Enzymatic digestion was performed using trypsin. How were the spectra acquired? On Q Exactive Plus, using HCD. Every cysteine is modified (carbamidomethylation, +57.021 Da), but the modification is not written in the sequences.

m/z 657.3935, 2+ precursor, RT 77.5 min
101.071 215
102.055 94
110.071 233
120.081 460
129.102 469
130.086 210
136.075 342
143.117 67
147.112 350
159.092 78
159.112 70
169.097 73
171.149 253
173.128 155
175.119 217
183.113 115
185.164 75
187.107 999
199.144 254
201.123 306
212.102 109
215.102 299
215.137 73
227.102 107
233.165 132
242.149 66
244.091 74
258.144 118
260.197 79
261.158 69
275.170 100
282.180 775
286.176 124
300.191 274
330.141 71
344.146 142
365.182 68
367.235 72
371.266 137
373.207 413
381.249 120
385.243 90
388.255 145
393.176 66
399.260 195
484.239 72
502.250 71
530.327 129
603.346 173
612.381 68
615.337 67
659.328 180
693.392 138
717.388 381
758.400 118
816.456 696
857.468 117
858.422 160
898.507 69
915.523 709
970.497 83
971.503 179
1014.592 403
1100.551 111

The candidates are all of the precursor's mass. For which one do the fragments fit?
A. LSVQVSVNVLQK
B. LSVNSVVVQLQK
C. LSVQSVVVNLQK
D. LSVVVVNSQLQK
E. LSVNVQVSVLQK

D. Count the b and y ions that match: 6 for A, 6 for B, 6 for C, 11 for D and 6 for E.

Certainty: 99%
Explained peaks:
m/z 147.112: y(1)
m/z 275.170: y(2)
m/z 388.255: y(3)
m/z 603.346: y(5)
m/z 717.388: y(6)
m/z 816.456: y(7)
m/z 915.523: y(8)
m/z 1014.592: y(9)
m/z 201.123: b(2)
m/z 300.191: b(3)
m/z 399.260: b(4)
m/z 129.102: y(1)-H2O
m/z 130.086: y(1)-NH3
m/z 258.144: y(2)-NH3
m/z 183.113: b(2)-H2O
m/z 282.180: b(3)-H2O
m/z 381.249: b(4)-H2O
m/z 173.128: a(2)
m/z 371.266: a(4)
m/z 159.112: int. SV-CO
m/z 169.097: int. SV-H2O
m/z 171.149: int. VV-CO
m/z 187.107: int. SV
m/z 199.144: int. VV
m/z 242.149: int. QL
m/z 286.176: int. SVV
m/z 330.141: int. NSQ
m/z 385.243: int. SVVV
m/z 101.071: immonium Q